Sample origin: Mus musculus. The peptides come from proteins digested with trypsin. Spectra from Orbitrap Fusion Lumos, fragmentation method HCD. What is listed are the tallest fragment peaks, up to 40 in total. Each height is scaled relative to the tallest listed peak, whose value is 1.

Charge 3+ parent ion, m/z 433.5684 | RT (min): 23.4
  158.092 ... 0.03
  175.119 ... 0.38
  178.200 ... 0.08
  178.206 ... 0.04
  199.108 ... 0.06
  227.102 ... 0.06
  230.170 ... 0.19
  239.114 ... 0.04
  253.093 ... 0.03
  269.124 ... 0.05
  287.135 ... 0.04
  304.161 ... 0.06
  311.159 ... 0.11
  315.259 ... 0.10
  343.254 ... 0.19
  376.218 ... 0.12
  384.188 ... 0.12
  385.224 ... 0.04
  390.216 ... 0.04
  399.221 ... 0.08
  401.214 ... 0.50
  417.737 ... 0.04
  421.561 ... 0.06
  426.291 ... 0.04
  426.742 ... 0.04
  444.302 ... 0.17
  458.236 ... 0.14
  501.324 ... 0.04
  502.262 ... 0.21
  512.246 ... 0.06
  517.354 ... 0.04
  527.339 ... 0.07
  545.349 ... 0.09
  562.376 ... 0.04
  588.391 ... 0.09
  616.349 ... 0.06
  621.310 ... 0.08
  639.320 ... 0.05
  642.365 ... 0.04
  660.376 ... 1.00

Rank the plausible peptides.
(tmt)-LTTDHTPER (prob. 99%)

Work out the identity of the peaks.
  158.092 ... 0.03 y1-NH3
  175.119 ... 0.38 y1
  178.200 ... 0.08 ?
  178.206 ... 0.04 ?
  199.108 ... 0.06 int(TP)
  227.102 ... 0.06 int(PE)
  230.170 ... 0.19 cleaved tag
  239.114 ... 0.04 int(HT)
  253.093 ... 0.03 int(DH)
  269.124 ... 0.05 ?
  287.135 ... 0.04 y2-NH3
  304.161 ... 0.06 y2
  311.159 ... 0.11 y5-H2O++
  315.259 ... 0.10 a1
  343.254 ... 0.19 b1
  376.218 ... 0.12 ?
  384.188 ... 0.12 y3-NH3
  385.224 ... 0.04 ?
  390.216 ... 0.04 b5-H2O++
  399.221 ... 0.08 b5++
  401.214 ... 0.50 y3
  417.737 ... 0.04 ?
  421.561 ... 0.06 ?
  426.291 ... 0.04 b2-H2O
  426.742 ... 0.04 ?
  444.302 ... 0.17 b2
  458.236 ... 0.14 ?
  501.324 ... 0.04 ?
  502.262 ... 0.21 y4
  512.246 ... 0.06 ?
  517.354 ... 0.04 a3
  527.339 ... 0.07 b3-H2O
  545.349 ... 0.09 b3
  562.376 ... 0.04 ?
  588.391 ... 0.09 ?
  616.349 ... 0.06 ?
  621.310 ... 0.08 y5-H2O
  639.320 ... 0.05 y5
  642.365 ... 0.04 b4-H2O
  660.376 ... 1.00 b4

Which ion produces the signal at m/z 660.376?
m/z 660.376, ion b4, the first 4 residues (LTTD), charge 1+.